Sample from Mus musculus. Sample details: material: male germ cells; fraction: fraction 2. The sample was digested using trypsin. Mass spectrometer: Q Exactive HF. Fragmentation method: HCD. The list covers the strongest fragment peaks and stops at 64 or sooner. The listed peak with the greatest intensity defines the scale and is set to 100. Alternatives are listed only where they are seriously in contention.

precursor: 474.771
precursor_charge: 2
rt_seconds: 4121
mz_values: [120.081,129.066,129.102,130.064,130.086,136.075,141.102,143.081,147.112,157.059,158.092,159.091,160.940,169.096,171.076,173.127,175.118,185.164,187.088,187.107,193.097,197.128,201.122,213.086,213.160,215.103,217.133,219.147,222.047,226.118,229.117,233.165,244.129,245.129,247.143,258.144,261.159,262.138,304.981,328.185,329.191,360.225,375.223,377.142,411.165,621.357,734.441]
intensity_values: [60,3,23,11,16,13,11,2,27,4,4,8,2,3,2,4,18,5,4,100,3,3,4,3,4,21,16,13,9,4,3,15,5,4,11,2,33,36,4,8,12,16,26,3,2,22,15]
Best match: (ac)-ATLIFVDK (95%)
Calculated monoisotopic mass: 947.5328 Da; Intensity explained: 68%; Cleavages seen: 4 of 7; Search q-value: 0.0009; Order taken from the database: A1-T2, I4-V6
Ion assignments: [(147.112, "y1"), (262.138, "y2"), (621.357, "y5"), (734.441, "y6"), (215.103, "b2"), (328.185, "b3"), (129.102, "y1-H2O"), (130.086, "y1-NH3"), (244.129, "y2-H2O"), (187.107, "a2"), (219.147, "int(FV-CO)"), (233.165, "int(IF-CO)"), (247.143, "int(FV)"), (261.159, "int(IF)"), (360.225, "int(IFV)"), (120.081, "imm(F)")]